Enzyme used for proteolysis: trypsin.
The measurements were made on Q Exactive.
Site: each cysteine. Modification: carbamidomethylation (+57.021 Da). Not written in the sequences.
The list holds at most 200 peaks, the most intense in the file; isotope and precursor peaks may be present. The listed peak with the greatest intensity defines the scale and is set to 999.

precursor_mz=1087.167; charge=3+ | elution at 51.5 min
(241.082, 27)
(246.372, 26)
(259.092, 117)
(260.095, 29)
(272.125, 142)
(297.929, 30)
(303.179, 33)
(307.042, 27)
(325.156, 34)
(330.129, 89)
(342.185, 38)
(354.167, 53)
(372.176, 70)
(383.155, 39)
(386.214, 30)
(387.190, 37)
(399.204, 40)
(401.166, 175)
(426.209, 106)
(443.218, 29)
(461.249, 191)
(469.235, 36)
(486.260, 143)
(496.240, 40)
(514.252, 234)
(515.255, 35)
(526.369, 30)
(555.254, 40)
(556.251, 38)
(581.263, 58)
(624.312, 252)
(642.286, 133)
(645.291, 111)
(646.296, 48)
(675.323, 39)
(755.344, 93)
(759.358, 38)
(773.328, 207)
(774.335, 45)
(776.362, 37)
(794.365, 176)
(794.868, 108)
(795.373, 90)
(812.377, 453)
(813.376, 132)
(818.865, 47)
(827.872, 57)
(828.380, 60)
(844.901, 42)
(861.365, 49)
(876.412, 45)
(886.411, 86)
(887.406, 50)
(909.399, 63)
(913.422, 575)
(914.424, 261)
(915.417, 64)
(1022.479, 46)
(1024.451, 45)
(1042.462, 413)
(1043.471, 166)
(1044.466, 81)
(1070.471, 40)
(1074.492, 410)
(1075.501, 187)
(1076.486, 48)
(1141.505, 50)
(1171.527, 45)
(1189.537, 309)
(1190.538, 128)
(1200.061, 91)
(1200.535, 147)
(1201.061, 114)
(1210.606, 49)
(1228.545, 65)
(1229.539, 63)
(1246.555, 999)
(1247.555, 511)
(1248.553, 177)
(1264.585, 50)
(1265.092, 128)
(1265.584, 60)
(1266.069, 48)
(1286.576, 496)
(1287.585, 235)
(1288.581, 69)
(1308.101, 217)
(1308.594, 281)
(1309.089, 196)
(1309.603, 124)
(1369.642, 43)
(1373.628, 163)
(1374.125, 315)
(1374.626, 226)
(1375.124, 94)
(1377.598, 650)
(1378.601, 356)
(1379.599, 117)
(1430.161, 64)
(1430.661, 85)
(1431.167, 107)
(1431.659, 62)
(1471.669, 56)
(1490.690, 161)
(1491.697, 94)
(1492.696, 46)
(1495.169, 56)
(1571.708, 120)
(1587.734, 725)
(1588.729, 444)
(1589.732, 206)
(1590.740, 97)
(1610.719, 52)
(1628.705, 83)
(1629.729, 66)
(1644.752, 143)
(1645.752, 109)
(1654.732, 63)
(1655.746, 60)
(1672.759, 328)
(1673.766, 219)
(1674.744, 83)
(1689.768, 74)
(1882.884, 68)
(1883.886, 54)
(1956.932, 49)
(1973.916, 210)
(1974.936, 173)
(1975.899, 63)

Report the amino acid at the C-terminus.
Arginine (R)

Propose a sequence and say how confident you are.
AAEELMSEGRPDPSTTPIMGFETGMYGTQR
Probability correct: 90%

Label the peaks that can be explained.
241.08 = internal EE-H2O; 259.09 = internal EE; 260.10 = internal EE M+1; 272.13 = b(3); 303.18 = y(2); 330.13 = internal AEE; 342.19 = internal PIM; 354.17 = internal EEL-H2O; 372.18 = internal EEL; 383.16 = b(4)-H2O; 386.21 = y(3)-H2O; 387.19 = internal PSTT; 401.17 = b(4); 426.21 = internal GRPD; 443.22 = internal AEEL; 461.25 = y(4); 486.26 = a(5); 496.24 = b(5)-H2O; 514.25 = b(5); 515.26 = b(5) M+1; 624.31 = y(5); 645.29 = b(6); 646.30 = b(6) M+1; 675.32 = internal PIMGFE; 755.34 = y(6); 794.37 = y(14)(2+); 794.87 = y(14)(2+) M+1; 795.37 = y(14)(2+) M+2; 812.38 = y(7); 813.38 = y(7) M+1; 827.87 = b(16)-H2O(2+); 828.38 = b(16)-H2O(2+) M+1; 844.90 = y(15)(2+); 861.37 = b(8); 876.41 = b(17)-H2O(2+); 886.41 = y(16)-H2O(2+); 913.42 = y(8); 914.42 = y(8) M+1; 1024.45 = y(9)-H2O; 1042.46 = y(9); 1043.47 = y(9) M+1; 1044.47 = y(9) M+2; 1074.49 = b(10); 1075.50 = b(10) M+1; 1189.54 = y(10); 1190.54 = y(10) M+1; 1200.06 = y(22)(2+); 1228.55 = y(11)-H2O; 1229.54 = y(11)-H2O M+1; 1246.56 = y(11); 1247.56 = y(11) M+1; 1248.55 = y(11) M+2; 1264.59 = y(23)(2+); 1265.09 = y(23)(2+) M+1; 1265.58 = y(23)(2+) M+2; 1286.58 = b(12); 1287.59 = b(12) M+1; 1288.58 = b(12) M+2; 1308.10 = y(24)(2+); 1308.59 = y(24)(2+) M+1; 1309.09 = y(24)(2+) M+2; 1373.63 = y(25)(2+); 1374.13 = y(25)(2+) M+1; 1374.63 = y(25)(2+) M+2; 1375.12 = y(25)(2+) M+3; 1377.60 = y(12); 1378.60 = y(12) M+1; 1379.60 = y(12) M+2; 1430.16 = y(26)(2+); 1430.66 = y(26)(2+) M+1; 1431.17 = y(26)(2+) M+2; 1431.66 = y(26)(2+) M+3; 1490.69 = y(13); 1491.70 = y(13) M+1; 1492.70 = y(13) M+2; 1571.71 = b(15); 1587.73 = y(14); 1588.73 = y(14) M+1; 1589.73 = y(14) M+2; 1590.74 = y(14) M+3; 1644.75 = a(16); 1645.75 = a(16) M+1; 1654.73 = b(16)-H2O; 1655.75 = b(16)-H2O M+1; 1672.76 = b(16); 1673.77 = b(16) M+1; 1882.88 = b(18); 1883.89 = b(18) M+1; 1973.92 = y(18); 1974.94 = y(18) M+1

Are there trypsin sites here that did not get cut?
No, none.

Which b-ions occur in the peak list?
b3, b4, b5, b6, b8, b10, b12, b15, b16 and b18.

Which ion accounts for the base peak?
The m/z 1246.555 peak is y(11), meaning the last 11 residues (GFETGMYGTQR), charge 1+.